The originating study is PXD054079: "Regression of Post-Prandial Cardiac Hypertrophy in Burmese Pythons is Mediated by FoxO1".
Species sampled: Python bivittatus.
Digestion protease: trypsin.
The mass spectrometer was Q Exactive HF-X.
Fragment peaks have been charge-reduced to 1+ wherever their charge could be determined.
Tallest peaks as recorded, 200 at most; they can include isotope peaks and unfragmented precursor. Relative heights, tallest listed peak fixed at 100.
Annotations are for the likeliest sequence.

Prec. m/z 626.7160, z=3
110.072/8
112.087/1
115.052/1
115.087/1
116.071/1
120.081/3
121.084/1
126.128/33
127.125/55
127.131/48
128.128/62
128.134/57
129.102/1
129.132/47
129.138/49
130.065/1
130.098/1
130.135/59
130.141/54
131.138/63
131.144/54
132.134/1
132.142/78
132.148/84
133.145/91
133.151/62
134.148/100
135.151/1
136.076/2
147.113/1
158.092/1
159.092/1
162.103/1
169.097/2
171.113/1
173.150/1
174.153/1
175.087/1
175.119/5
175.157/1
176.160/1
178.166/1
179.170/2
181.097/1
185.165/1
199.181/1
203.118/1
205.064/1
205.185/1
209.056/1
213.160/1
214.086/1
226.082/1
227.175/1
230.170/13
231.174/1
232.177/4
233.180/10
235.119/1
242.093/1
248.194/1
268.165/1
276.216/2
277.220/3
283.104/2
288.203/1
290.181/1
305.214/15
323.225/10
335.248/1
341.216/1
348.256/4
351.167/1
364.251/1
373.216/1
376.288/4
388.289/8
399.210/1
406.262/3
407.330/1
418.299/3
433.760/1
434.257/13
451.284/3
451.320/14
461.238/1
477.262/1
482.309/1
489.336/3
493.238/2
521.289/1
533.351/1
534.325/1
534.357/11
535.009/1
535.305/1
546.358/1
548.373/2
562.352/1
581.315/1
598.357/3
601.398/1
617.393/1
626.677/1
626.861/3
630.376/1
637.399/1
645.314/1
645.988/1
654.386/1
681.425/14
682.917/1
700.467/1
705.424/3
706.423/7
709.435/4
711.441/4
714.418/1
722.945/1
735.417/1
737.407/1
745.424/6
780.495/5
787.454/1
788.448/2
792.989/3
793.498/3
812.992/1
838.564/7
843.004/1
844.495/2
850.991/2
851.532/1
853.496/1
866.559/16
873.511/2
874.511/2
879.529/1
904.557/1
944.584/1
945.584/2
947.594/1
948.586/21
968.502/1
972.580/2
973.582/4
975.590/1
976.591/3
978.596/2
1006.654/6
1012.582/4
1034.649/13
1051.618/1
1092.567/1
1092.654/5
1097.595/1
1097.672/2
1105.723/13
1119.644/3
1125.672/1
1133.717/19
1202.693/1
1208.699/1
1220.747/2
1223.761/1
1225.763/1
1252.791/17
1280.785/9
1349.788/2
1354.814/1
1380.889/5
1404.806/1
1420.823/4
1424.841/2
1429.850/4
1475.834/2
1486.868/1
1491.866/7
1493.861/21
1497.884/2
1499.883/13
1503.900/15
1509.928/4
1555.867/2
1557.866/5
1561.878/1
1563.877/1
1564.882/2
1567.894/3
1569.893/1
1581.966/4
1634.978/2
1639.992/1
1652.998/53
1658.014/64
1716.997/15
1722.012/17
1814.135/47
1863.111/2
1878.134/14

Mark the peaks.
imm. F = 120.081; imm. F M+1 = 121.084; reporter = 126.128; reporter = 127.125; reporter = 127.131; reporter = 128.128; reporter = 128.134; reporter = 129.132; reporter = 129.138; reporter = 130.135; reporter = 130.141; reporter = 131.138; reporter = 131.144; reporter = 132.134; reporter = 132.142; reporter = 132.148; reporter = 133.145; reporter = 133.151; reporter = 134.148; reporter = 135.151; whole tag = 305.214; y3-CH4SO++ = 341.216; y3++ = 373.216; a1 = 406.262; b1 = 434.257; y1 = 451.320; b3++ = 482.309; y2-CH4SO = 534.357; y2 = 598.357; y3-CH4SO = 681.425; b7++ = 714.418; y7++ = 722.945; y3 = 745.424; y4-CH4SO = 780.495; a2 = 838.564; y4 = 844.495; y5-CH4SO = 851.532; b2 = 866.559; y6-CH4SO = 948.586; a4 = 1006.654; y6 = 1012.582; b4 = 1034.649; a5 = 1105.723; b5 = 1133.717; a6 = 1252.791; b6 = 1280.785; y7-CH4SO = 1380.889; prec = 1878.134

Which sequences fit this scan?
(tmtpro)-EK(tmtpro)PAVFM(ox)K(tmtpro)
How sure: 0.99

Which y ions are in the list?
y1, y2, y3, y4, y6 and y7.

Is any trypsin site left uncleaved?
No missed sites.